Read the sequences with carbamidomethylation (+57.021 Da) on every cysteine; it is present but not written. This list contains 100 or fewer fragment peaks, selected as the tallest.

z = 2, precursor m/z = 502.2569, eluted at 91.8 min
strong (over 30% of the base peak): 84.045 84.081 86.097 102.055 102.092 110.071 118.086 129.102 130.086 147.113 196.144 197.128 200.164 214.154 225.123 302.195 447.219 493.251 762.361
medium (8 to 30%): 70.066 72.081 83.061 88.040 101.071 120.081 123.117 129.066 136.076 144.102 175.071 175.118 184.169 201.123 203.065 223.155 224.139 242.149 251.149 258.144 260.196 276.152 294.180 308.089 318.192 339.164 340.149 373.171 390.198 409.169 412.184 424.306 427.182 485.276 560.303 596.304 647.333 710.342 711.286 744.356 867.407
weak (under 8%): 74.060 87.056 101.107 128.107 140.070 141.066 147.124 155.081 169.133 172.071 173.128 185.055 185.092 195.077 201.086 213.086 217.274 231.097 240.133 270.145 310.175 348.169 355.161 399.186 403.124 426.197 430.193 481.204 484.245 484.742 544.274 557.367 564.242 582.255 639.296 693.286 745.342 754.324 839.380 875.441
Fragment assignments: 84.045 [E-H2O immonium]; 84.081 [K-NH3 immonium]; 86.097 [L/I immonium]; 87.056 [N immonium]; 88.040 [D immonium]; 101.071 [a1]; 101.107 [K immonium]; 102.055 [E immonium]; 129.102 [y1-H2O]; 130.086 [y1-NH3]; 147.113 [y1]; 214.154 [a2]; 224.139 [b2-H2O]; 225.123 [b2-NH3]; 242.149 [b2]; 258.144 [y2-H2O]; 276.152 [y2]; 339.164 [b3-H2O]; 340.149 [b3-NH3]; 373.171 [y3-NH3]; 390.198 [y3]; 426.197 [b4-H2O]; 427.182 [b4-NH3]; 430.193 [y4-NH3]; 447.219 [y4]; 493.251 [parent-H2O²⁺]; 560.303 [y5]; 596.304 [b6-H2O]; 647.333 [y6]; 710.342 [b7-H2O]; 744.356 [y7-H2O]; 762.361 [y7]; 839.380 [b8-H2O]; 875.441 [y8]
Best candidate: QLDSLGNEK (0.99)
PTMs: none; Theoretical neutral mass: 1002.4982 Da; Error: +1.1 ppm; Intensity explained: 44%; Bond coverage: 8 of 8; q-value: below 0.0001; Taxon: Danio rerio; Precursor neutral mass: 1002.499 Da

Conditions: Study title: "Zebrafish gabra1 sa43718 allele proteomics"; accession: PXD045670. The sample comes from Danio rerio. The proteins had been digested by trypsin. Acquisition was done on Q Exactive.